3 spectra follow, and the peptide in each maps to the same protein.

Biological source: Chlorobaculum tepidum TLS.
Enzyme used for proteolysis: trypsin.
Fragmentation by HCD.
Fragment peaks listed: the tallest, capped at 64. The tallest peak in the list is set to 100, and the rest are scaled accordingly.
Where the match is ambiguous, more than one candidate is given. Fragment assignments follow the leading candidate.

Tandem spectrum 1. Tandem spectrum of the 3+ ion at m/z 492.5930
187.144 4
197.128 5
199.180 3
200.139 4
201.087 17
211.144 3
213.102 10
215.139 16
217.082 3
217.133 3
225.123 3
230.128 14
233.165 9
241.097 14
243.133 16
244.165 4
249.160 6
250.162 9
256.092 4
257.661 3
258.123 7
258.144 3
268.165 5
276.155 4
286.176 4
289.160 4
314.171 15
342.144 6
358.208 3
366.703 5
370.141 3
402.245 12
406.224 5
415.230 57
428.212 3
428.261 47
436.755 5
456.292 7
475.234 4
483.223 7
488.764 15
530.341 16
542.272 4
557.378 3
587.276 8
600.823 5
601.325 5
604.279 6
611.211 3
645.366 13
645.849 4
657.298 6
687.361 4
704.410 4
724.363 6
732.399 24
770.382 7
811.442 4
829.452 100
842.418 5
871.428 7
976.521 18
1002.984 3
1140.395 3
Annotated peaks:
m/z 289.160: y2+ +NR
m/z 402.245: y3+ +L
m/z 530.341: y4+ +K
m/z 645.366: y5+ +D
m/z 732.399: y6+ +S
m/z 366.703: y6++
m/z 829.452: y7+ +P
m/z 415.230: y7++
m/z 976.521: y8+ +F
m/z 488.764: y8++
m/z 258.123: b2+ +WA
m/z 811.442: y7-H2O+
m/z 406.224: y7-H2O++
m/z 600.823: y10-H2O++
m/z 230.128: a2+
m/z 201.087: internal AE
m/z 215.139: internal EL-CO
m/z 225.123: internal EL-H2O
m/z 243.133: internal EL
m/z 314.171: internal AEL
m/z 428.212: internal PSDK
m/z 601.325: y10-H2O++ M+1
Leading candidate: WAELFPSDKLNR 99%

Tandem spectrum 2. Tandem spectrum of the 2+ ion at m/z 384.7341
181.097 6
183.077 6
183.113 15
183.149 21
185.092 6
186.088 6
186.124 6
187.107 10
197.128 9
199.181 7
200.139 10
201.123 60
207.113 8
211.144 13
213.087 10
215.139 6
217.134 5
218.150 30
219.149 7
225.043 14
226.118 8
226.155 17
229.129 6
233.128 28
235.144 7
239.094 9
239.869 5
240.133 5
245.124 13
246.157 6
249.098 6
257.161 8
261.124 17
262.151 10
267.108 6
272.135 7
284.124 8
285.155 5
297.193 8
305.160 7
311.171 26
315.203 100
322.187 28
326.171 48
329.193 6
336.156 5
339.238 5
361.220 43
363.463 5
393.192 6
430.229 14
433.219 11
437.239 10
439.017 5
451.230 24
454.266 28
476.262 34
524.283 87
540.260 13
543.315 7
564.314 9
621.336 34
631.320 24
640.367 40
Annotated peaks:
m/z 218.150: y2+ +AK
m/z 315.203: y3+ +P
m/z 430.229: y4+ +D
m/z 543.315: y5+ +L
m/z 640.367: y6+ +P
m/z 226.155: b2+ +KP
m/z 339.238: b3+ +L
m/z 454.266: b4+ +D
m/z 200.139: y2-H2O+
m/z 201.123: y2-NH3+
m/z 297.193: y3-H2O+
m/z 437.239: b4-NH3+
m/z 284.124: internal DPA
m/z 326.171: internal PLD
Leading candidate: KPLDPAK 95%

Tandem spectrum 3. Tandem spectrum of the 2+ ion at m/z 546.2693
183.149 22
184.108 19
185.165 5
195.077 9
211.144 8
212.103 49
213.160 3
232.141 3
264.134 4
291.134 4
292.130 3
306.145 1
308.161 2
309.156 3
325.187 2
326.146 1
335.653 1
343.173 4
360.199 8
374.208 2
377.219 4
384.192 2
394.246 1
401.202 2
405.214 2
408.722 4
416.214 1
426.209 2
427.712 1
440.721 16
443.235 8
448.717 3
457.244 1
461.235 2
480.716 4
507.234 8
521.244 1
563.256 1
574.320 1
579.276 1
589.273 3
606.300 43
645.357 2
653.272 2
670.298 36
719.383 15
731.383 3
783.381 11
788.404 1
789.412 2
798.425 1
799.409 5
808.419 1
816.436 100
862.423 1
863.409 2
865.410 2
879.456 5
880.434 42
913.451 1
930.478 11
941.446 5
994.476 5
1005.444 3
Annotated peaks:
m/z 232.141: y2+ +GR
m/z 360.199: y3+ +Q
m/z 507.234: y4+ +M[+15.9949]
m/z 670.298: y5+ +Y
m/z 335.653: y5++
m/z 783.381: y6+ +I
m/z 880.434: y7+ +P
m/z 440.721: y7++
m/z 994.476: y8+ +N
m/z 212.103: b2+ +PN
m/z 309.156: b3+ +P
m/z 343.173: y3-NH3+
m/z 443.235: y4-CH4SO+
m/z 606.300: y5-CH4SO+
m/z 653.272: y5-NH3+
m/z 719.383: y6-CH4SO+
m/z 816.436: y7-CH4SO+
m/z 863.409: y7-NH3+
m/z 408.722: y7-CH4SO++
m/z 930.478: y8-CH4SO+
m/z 195.077: b2-NH3+
m/z 292.130: b3-NH3+
m/z 405.214: b4-NH3+
m/z 184.108: a2+
m/z 183.149: internal PI-CO
m/z 211.144: internal PI
m/z 325.187: internal NPI
m/z 374.208: internal PIY
m/z 521.244: internal PIYM[+15.9949]
Leading candidate: PNPIYM[+15.9949]QGR 99%

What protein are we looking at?
Bacteriochlorophyll a protein (fmoA, Q46393).

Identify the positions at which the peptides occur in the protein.
KPLDPAK (56-62), PNPIYMQGR (135-143), WAELFPSDKLNR (239-250).

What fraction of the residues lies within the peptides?
28 of 366 residues; coverage 8%.